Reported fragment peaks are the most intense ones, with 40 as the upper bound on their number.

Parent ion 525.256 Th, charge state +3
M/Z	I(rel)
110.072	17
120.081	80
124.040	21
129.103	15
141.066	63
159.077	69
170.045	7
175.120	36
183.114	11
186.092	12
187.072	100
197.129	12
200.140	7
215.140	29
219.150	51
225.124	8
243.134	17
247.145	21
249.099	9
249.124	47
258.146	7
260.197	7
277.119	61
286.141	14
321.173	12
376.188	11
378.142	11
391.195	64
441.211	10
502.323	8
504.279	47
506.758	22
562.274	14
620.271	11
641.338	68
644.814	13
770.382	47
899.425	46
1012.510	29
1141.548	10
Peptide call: GEVFEIEEHISER
Est. probability: 99%
Theoretical neutral mass: 1572.7420 Da
Cleavages seen: 10 of 12
Fragment ions:
y1 175.120
y3 391.195
y4 504.279
y5 641.338
y5(2+) 321.173
y6 770.382
y7 899.425
y8 1012.510
y8(2+) 506.758
y9 1141.548
y10(2+) 644.814
b2 187.072
b3 286.141
y7-18(2+) 441.211
y9-18(2+) 562.274
a2 159.077
a3 258.146
EI-28 internal 215.140
VF-28 internal 219.150
EI-18 internal 225.124
EI internal 243.134
VF internal 247.145
FE-28 internal 249.124
FE internal 277.119
EVF internal 376.188
immonium H 110.072
immonium F 120.081

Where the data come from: Organism(s): Homo sapiens. Fragmentation type: HCD.